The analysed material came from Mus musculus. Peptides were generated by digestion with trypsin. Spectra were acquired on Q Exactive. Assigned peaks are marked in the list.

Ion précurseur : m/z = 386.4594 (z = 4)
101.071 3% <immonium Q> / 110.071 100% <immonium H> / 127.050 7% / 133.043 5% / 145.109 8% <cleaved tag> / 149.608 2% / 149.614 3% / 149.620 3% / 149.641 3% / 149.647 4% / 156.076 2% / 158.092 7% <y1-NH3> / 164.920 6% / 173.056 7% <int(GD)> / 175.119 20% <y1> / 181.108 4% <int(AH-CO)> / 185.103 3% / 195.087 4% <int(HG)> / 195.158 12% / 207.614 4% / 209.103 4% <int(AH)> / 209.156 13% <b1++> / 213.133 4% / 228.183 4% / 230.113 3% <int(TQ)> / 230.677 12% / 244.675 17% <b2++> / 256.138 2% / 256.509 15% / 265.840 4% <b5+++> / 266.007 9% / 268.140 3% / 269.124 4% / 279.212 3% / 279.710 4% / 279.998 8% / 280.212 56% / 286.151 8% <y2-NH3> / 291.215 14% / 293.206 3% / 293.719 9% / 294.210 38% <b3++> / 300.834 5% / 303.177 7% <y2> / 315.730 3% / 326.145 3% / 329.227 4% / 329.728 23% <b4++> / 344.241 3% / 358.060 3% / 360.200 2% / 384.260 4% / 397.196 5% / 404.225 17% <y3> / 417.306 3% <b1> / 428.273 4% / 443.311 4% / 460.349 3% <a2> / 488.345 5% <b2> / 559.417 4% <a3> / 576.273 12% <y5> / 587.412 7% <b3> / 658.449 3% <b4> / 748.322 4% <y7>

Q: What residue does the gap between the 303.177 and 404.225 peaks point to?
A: Gap: 101.048 | Match: threonine (T) | Residue mass: 101.048

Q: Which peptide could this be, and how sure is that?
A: (+144.10)-K(+144.10)AVAHGDGDTQR - 99%

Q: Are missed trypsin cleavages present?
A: 1, namely after K1.

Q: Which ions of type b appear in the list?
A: b1, b2, b3, b4 and b5.

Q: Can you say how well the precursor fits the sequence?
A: Error in ppm: -4.5 (calculated m/z 386.4611).

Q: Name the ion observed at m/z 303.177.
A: m/z 303.177, ion y2, the last 2 residues (QR), charge 1+.